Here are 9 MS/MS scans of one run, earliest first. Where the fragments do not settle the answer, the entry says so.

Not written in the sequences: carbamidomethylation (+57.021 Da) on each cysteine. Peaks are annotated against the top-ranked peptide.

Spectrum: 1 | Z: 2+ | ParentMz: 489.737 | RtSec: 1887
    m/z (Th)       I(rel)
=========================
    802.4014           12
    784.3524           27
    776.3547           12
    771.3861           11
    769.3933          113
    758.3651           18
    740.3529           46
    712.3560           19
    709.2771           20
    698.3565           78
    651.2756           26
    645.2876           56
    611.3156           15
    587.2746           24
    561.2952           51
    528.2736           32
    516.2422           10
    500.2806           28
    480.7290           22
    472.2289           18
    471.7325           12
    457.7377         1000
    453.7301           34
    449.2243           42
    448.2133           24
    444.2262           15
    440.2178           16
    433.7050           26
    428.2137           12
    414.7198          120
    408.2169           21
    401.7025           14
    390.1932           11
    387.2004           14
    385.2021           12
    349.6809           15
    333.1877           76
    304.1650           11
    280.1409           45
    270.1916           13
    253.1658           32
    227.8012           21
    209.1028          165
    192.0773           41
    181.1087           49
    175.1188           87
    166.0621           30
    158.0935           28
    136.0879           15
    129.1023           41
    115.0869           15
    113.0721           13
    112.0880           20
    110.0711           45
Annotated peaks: y1 +R (175.1188); y2 +E (304.1650); y5 +EEM(+15.99) (709.2771); b2 +LR (270.1916); b4 +EE (528.2736); y1-NH3 (158.0935); y3-CH4SO (387.2004); y4-CH4SO (516.2422); b2-NH3 (253.1658); b5-CH4SO (611.3156); b6-CH4SO (740.3529); a4 (500.2806); precursor-CH4SO++ (457.7377); precursor-H2O++ (480.7290); R-NH3 immonium (112.0880)
Peptide matches:
1) LREEM(+15.99)ER [strong]

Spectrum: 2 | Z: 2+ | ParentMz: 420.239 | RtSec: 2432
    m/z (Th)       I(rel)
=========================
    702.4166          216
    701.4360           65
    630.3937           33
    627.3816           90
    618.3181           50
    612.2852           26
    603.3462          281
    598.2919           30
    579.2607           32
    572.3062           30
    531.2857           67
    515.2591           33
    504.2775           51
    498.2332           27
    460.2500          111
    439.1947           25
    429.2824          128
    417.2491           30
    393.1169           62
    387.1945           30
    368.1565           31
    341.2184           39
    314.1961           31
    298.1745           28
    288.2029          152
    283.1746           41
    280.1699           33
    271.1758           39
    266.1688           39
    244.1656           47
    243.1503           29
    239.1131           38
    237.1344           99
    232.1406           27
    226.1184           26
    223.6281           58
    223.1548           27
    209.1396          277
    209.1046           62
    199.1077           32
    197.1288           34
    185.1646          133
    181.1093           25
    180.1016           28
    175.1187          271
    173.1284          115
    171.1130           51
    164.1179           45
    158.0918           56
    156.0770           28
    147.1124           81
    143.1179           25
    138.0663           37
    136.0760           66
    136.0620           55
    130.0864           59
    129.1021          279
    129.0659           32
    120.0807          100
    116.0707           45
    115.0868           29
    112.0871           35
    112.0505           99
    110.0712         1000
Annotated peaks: y1 +R (175.1187); y2 +I (288.2029); y3 +E (417.2491); y4 +S (504.2775); y5 +V (603.3462); y6 +V (702.4166); b2 +HV (237.1344); y1-NH3 (158.0918); y2-NH3 (271.1758); a2 (209.1396); H immonium (110.0712); R-NH3 immonium (112.0871)
Peptide matches:
1) HVVSEIR [very strong]
Probable co-eluting peptide: SIKENASAGVER, charge 3, m/z 420.89; its peaks: y4 (460.2500); y5 (531.2857); b5 (572.3062); y6 (618.3181)

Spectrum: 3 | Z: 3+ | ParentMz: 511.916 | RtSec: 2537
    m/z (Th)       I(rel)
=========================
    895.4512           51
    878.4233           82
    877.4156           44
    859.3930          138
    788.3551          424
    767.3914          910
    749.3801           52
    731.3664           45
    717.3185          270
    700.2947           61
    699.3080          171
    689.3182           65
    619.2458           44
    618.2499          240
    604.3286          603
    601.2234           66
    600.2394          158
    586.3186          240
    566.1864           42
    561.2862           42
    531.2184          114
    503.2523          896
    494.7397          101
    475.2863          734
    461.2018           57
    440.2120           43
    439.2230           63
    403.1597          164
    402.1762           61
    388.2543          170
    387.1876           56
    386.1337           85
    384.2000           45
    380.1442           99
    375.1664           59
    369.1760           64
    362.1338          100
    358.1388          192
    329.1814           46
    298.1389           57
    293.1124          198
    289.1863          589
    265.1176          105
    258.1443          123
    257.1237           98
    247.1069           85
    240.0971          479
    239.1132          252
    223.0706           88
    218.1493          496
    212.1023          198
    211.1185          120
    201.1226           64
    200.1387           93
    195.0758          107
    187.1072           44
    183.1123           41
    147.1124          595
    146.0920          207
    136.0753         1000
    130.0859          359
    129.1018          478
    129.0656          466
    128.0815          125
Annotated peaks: y1 +K (147.1124); y5 (561.2862); y1-H2O (129.1018); y1-NH3 (130.0859); y2-H2O (258.1443); a2 (201.1226)
Peptide matches:
1) LDNDTNATKADVEK [weak]
Probable co-eluting peptide: QQYESVAAK, charge 2, m/z 512.26; its peaks: y2 (218.1493); b2 (257.1237); y3 (289.1863); y4 (388.2543); y5 (475.2863); y6 (604.3286); y7 (767.3914); y8 (895.4512)

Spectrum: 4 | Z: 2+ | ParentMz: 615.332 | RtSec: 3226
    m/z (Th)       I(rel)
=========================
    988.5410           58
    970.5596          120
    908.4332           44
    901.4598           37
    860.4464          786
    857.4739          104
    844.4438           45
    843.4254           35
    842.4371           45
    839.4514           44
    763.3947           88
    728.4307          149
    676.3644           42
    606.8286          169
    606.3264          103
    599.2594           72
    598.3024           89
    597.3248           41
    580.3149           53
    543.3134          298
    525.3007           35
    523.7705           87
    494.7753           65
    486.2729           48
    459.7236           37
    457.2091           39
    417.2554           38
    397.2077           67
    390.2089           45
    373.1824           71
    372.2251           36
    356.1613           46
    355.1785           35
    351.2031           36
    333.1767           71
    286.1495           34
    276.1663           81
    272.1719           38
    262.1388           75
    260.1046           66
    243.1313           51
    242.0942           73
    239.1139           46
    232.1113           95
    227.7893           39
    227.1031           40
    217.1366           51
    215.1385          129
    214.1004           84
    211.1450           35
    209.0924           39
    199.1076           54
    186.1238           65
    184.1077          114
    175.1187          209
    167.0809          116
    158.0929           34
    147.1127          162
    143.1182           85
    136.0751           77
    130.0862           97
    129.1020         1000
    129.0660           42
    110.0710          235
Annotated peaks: y1 +K (147.1127); y2 +D (262.1388); y3 +A (333.1767); y5 +PL (543.3134); y7 +GK (728.4307); y8 +E (857.4739); y9 +L (970.5596); b2 +QM (260.1046); y1-H2O (129.1020); y1-NH3 (130.0862); y5-H2O (525.3007); b2-H2O (242.0942); b3-H2O (355.1785); b3-NH3 (356.1613); a2 (232.1113); precursor-H2O++ (606.3264); int. PLAD (397.2077)
Peptide matches:
1) QMLEGKPLADK [very strong]

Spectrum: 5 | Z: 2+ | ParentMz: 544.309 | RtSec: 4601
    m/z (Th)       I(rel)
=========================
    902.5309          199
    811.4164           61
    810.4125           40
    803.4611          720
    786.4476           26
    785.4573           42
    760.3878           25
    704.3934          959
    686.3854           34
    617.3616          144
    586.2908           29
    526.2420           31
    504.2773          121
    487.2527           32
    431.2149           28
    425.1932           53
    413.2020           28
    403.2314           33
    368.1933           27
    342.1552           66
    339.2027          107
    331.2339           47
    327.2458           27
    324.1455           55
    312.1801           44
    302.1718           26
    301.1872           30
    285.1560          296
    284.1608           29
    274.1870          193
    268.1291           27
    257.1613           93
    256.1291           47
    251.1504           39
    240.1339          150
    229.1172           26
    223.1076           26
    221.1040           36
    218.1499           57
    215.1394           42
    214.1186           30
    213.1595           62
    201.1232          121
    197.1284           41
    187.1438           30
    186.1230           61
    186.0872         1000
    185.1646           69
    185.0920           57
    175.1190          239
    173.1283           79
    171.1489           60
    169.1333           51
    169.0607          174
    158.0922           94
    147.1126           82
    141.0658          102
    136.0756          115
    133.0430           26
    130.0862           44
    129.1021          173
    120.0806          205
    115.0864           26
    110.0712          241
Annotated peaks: y1 +R (175.1190); y2 +V (274.1870); y3 +E (403.2314); y4 +T (504.2773); y5 +L (617.3616); y6 +S (704.3934); y7 +V (803.4611); y8 +V (902.5309); b2 +AN (186.0872); b3 +V (285.1560); y4-NH3 (487.2527); y6-H2O (686.3854); y7-H2O (785.4573); b2-NH3 (169.0607); b3-NH3 (268.1291); a2 (158.0922); a3 (257.1613); int. SL-CO (173.1283); int. NV-CO (186.1230); int. LT-CO (187.1438); int. LT-H2O (197.1284); int. SL (201.1232); int. NV (214.1186); int. LT (215.1394); int. EV (229.1172); int. SLT-H2O (284.1608); int. SLT (302.1718); int. SLTE (431.2149)
Peptide matches:
1) ANVVSLTEVR [very strong]

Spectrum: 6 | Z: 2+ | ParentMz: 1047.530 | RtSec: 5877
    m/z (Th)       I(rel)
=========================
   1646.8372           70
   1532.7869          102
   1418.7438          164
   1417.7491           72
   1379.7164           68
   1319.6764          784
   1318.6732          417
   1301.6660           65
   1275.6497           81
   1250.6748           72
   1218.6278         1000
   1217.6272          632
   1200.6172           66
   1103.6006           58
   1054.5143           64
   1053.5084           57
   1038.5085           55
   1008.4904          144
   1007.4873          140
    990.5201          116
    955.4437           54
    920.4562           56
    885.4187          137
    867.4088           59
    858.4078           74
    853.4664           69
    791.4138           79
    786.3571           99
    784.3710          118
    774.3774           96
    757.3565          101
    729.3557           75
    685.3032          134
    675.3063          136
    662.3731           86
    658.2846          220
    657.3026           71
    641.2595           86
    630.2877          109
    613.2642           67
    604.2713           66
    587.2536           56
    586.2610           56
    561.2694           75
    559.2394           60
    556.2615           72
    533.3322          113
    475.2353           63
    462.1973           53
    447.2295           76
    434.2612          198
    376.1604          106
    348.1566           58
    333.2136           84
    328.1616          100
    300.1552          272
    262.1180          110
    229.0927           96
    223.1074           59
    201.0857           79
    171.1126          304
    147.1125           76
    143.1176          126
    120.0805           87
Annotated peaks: y7 (853.4664); y8 +H (990.5201); y9 +L (1103.6006); y10 +F (1250.6748); y11 +E (1379.7164); F immonium (120.0805)
Peptide matches:
1) ECLQALEFLHSNQVIHR [strong]

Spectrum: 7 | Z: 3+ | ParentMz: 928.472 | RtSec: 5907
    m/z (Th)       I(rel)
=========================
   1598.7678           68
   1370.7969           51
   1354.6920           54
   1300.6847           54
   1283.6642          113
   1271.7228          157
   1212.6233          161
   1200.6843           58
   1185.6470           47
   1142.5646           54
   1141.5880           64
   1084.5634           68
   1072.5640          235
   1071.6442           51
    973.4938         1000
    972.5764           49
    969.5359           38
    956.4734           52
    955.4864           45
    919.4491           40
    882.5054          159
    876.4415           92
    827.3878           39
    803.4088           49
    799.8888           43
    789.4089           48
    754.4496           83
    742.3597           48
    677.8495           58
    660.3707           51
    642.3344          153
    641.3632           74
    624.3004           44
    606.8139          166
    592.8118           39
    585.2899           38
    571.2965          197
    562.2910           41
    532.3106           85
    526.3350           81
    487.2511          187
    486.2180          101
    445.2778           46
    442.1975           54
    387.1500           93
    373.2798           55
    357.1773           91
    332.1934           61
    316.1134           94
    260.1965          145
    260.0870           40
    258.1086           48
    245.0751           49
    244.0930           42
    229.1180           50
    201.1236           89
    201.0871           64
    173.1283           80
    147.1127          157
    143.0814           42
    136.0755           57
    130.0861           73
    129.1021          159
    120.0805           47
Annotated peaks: y1 +K (147.1127); y3 +GQ (332.1934); y4 +L (445.2778); y5 +S (532.3106); y6 +Q (660.3707); y7 +E (789.4089); y8 +S (876.4415); y9 +P (973.4938); y9++ (487.2511); y10 +V (1072.5640); y11 +I (1185.6470); y12 +D (1300.6847); b5 (526.3350); b6 +D (641.3632); b7 +L (754.4496); b8 +Q (882.5054); b9 +S (969.5359); b10 +D (1084.5634); b11 +G (1141.5880); b11++ (571.2965); b12 +A (1212.6233); b12++ (606.8139); b13 +A (1283.6642); b13++ (642.3344); b14 +A (1354.6920); b14++ (677.8495); b16 +ED (1598.7678); b16++ (799.8888); y1-H2O (129.1021); y1-NH3 (130.0861); y9-H2O (955.4864); y9-NH3 (956.4734); b11-H2O++ (562.2910); int. AA (143.0814); int. SL-CO (173.1283); int. AE (201.0871); int. SL (201.1236); int. DGA (244.0930); int. ED (245.0751); int. EQ (258.1086); int. SDG (260.0870); int. AED (316.1134); int. AAED (387.1500)
Peptide matches:
1) KGLQVDLQSDGAAAEDIVPSEQSLGQK [very strong]
Probable co-eluting peptide: LDQEVAEVDKNIELLK, charge 2, m/z 928.50; its peaks: b2 (229.1180); y2 (260.1965); b3 (357.1773); y3 (373.2798); b4 (486.2180); b5 (585.2899); y8 (972.5764); y9 (1071.6442); y10 (1200.6843); y11 (1271.7228); y12 (1370.7969)

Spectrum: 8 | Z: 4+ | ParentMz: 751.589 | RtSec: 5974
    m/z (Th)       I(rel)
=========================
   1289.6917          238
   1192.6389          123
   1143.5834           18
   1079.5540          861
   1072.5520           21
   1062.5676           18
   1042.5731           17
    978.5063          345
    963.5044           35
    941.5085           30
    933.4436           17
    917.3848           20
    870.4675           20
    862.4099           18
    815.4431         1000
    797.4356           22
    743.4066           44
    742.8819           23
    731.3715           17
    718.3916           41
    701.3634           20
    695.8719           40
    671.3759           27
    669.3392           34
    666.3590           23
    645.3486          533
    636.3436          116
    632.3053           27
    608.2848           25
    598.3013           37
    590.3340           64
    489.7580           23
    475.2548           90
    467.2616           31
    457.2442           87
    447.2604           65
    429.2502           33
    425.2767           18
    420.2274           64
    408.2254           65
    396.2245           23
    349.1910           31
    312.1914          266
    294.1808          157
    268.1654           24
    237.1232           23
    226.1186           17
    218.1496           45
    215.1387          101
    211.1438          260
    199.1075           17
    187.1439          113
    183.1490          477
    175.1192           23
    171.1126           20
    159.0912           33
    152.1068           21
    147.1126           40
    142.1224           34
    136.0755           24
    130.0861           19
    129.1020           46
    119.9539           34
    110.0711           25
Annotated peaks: y1 +R (175.1192); y14++ (917.3848); H immonium (110.0711); Y immonium (136.0755); W immonium (159.0912)
Peptide matches:
1) ANPTTGSLEWLEEDEHYDYHQEIAR [weak]

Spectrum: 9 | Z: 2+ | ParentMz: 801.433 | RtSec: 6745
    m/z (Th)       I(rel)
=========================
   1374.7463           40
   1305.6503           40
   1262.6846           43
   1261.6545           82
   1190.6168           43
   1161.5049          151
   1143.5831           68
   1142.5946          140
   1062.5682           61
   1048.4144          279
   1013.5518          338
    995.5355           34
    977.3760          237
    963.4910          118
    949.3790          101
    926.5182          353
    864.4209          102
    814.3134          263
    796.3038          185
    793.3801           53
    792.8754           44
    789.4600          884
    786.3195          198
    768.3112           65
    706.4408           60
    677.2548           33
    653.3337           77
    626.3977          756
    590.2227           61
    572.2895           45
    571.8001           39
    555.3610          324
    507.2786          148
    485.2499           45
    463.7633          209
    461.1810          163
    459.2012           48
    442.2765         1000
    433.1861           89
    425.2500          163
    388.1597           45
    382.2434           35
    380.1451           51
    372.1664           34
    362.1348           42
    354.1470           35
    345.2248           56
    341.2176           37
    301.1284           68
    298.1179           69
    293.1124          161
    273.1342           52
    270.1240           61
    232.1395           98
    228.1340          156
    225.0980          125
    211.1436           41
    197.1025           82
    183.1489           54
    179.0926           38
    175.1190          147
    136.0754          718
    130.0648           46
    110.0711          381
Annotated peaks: y1 +R (175.1190); y8 (864.4209); y9 +V (963.4910); y10 +V (1062.5682); y11 +Q (1190.6168); y12 +A (1261.6545); y13 +I (1374.7463); b2 +VQ (228.1340); b3 +I (341.2176)
Peptide matches:
1) VQIAQVVGESTAMLR [strong]

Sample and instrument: The biological source of the sample is Mus musculus. The study asks how changes in global protein synthesis rates alter protein degradation and dilution rates in mammalian cells. It combines live-cell imaging and modelling with label-free proteomics of mouse fibroblasts (NIH/3T3) and mouse embryonic stem cells (CGR8) treated with cycloheximide or DMSO vehicle. Proteolysis was carried out with trypsin. Spectra were recorded on Orbitrap Exploris 480 using HCD fragmentation.